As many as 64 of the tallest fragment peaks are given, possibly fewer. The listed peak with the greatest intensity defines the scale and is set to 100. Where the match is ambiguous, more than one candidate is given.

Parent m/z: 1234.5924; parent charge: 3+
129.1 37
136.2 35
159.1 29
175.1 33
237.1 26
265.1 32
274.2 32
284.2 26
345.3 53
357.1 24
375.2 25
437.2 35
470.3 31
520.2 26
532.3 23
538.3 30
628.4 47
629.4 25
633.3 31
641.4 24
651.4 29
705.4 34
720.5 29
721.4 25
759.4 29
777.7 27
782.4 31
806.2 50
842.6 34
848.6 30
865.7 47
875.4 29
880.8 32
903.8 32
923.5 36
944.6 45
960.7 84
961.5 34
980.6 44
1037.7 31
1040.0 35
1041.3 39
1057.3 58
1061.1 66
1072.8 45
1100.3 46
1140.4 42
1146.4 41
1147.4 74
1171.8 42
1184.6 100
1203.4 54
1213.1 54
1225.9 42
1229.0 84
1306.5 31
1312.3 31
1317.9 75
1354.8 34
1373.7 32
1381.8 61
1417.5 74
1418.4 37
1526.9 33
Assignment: YTGDTISMAQTQLFAWEAYDKGSEVHLQADPTK
Match probability: 0.90
Modifications: none | Elemental formula: C164H245N41O55S | Error: +5.4 ppm | Backbone bonds with an ion: 12 of 32 | Species: Mus musculus | Precursor neutral mass: 3700.755 Da | Residues the ladder does not order: Y1-T2, G3-D4, S7-M8, T11-Q12, L13-A15, E17-D20, K21-D30, P31-K33
Annotated peaks: 345.3 [y3]; 944.6 [y17++]; 1037.7 [y18++]; 1203.4 [y21++]; 1317.9 [y23++]; 1381.8 [y24++]; 1417.5 [y25++]; 265.1 [b2]; 437.2 [b4]; 538.3 [b5]; 651.4 [b6]; 1147.4 [b20++]; 129.1 [y1-H2O]; 520.2 [b5-H2O]; 720.5 [b7-H2O]; 237.1 [a2]; 641.4 [y6-H2O or y12++]; 136.2 [immonium Y]; 159.1 [immonium W]

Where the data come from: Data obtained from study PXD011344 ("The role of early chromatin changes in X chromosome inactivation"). Origin (species): Mus musculus. Sample details: strain: TX1072 female embryonic stem cell line or derived clone; material: embryonic stem cell nuclear extract; extract: anti-FLAG immunoprecipitation, on-bead digest. Protein cleavage by trypsin. Tandem mass spectra were obtained on Orbitrap Fusion by means of HCD fragmentation. Fragment m/z values are accurate only to about 0.5.